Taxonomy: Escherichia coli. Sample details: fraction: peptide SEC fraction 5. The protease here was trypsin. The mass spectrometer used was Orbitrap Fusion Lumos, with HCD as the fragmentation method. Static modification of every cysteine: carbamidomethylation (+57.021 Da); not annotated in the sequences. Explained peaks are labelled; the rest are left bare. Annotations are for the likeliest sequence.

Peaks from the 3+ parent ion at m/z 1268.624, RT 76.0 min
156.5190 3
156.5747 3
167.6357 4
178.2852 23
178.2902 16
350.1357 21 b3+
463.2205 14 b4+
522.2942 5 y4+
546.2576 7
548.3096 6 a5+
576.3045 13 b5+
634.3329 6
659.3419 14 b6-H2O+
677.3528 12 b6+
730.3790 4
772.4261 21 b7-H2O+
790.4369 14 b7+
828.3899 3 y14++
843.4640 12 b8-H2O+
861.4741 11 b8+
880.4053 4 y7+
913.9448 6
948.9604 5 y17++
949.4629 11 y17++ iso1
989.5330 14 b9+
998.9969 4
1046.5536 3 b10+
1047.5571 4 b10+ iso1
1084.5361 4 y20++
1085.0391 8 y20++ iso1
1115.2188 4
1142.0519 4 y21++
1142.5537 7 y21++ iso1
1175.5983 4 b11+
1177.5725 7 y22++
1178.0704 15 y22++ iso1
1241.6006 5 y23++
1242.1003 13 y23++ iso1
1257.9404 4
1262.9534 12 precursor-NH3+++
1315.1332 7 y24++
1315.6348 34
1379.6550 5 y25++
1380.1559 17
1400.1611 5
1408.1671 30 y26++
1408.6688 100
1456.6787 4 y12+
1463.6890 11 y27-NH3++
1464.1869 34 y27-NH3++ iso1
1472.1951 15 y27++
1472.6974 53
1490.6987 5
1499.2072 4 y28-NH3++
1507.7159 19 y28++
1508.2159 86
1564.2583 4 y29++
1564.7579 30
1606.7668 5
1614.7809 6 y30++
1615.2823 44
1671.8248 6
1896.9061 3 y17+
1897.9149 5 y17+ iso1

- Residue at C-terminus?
  The residue is lysine (K).

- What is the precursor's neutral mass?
  The neutral mass is 3802.850 Da, from (m/z − 1.00728) × 3.

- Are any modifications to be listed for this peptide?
  No, there is none to report.

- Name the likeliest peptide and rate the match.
  AYDLLTLAQGEFQADTAVAGLQAAYARDENDEFVK (very strong, 99%)

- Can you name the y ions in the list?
  y4, y7, y12, y14, y17, y20, y21, y22, y23, y24, y25, y26, y27, y28, y29 and y30.